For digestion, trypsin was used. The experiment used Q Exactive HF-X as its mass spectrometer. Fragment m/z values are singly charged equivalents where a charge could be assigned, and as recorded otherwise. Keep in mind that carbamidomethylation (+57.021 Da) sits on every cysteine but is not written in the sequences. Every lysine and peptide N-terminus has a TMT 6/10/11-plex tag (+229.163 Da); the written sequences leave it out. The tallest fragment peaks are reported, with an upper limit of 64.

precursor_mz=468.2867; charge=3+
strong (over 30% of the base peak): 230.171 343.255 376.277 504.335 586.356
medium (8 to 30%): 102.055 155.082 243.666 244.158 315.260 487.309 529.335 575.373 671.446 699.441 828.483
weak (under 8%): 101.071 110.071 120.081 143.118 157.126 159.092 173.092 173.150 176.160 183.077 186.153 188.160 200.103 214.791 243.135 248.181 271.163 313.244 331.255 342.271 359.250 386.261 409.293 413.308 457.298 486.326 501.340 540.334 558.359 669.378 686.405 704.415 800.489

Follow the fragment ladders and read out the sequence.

The precursor sits at m/z 468.2867 with charge 3+, so the neutral mass is 1401.838 Da.

Beginning at water plus a proton (19.018), read the y ions from the C-terminus:
y1 376.277: +357.259 = K(+229.16)
y2 504.335: +128.058 = Q
y3 575.373: +71.038 = A
y4 704.415: +129.042 = E
Subtracting the last y ion from MH+: 698.43 = residues left unassigned

With a proton (1.007) as the starting point, the b ladder from the N-terminus reads:
b1 343.255: +342.248 = L/I with the terminal +229.16
b2 529.335: +186.080 = W
b3 586.356: +57.021 = G
b4 699.441: +113.085 = L/I
b5 828.483: +129.042 = E
MH+ minus water minus the last b ion: 556.35 = residues left unassigned

The peptide matched here is LWGLEAQK; its mass is calculated as 1401.839 Da. The steps do not tell L from I, so the letters chosen there are not shown by the ladders.

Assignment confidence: secure
Fragment assignments: 376.277 y1+ | 504.335 y2+ | 575.373 y3+ | 704.415 y4+ | 343.255 b1+ | 529.335 b2+ | 586.356 b3+ | 699.441 b4+ | 828.483 b5+ | 359.250 y1-NH3+ | 486.326 y2-H2O+ | 487.309 y2-NH3+ | 244.158 y2-NH3++ | 686.405 y4-H2O+ | 315.260 a1+ | 501.340 a2+ | 558.359 a3+ | 671.446 a4+ | 800.489 a5+ | 200.103 int AQ | 243.135 int LE | 101.071 immonium Q | 102.055 immonium E | 159.092 immonium W | 230.171 tag ion